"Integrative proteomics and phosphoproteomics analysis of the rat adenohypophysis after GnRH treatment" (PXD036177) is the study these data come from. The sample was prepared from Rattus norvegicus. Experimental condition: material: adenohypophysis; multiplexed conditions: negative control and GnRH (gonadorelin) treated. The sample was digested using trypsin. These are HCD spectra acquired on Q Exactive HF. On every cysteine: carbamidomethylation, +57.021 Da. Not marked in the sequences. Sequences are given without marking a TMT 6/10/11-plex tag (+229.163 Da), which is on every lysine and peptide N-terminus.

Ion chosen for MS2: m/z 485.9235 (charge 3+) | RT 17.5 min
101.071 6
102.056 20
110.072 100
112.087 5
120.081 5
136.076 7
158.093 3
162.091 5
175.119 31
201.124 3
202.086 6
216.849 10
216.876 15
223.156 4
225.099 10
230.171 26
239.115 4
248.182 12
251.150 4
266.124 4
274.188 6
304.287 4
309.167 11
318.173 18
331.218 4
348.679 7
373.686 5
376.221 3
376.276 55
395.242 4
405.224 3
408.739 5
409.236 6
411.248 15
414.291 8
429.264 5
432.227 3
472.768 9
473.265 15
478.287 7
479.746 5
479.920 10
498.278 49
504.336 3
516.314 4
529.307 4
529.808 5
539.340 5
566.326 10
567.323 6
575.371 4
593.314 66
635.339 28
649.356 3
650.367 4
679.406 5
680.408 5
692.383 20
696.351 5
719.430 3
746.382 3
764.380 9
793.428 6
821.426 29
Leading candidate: TFDVEHSHVR
Confidence: 0.99
Close rivals: -
Modifications: only the fixed ones | Calculated mass: 1454.7469 Da | Mass error: +1.2 ppm | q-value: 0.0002 | Source protein: Ras-related GTP-binding protein B (RragB, Q63487) | Location: 103-112 | Species: Rattus norvegicus
Fragment annotation: 102.056 [imm(E)], 110.072 [imm(H)], 112.087 [imm(R-17)], 120.081 [imm(F)], 158.093 [y1-17], 175.119 [y1], 225.099 [int HS], 230.171 [whole tag], 274.188 [y2], 309.167 [y5-18(2+)], 318.173 [y5(2+)], 331.218 [b1], 373.686 [y6-18(2+)], 411.248 [y3], 432.227 [y7(2+)], 478.287 [b2], 479.746 [b6(2+)], 479.920 [prec-18(3+)], 498.278 [y4], 593.314 [b3], 635.339 [y5], 692.383 [b4], 764.380 [y6], 793.428 [a5], 821.426 [b5]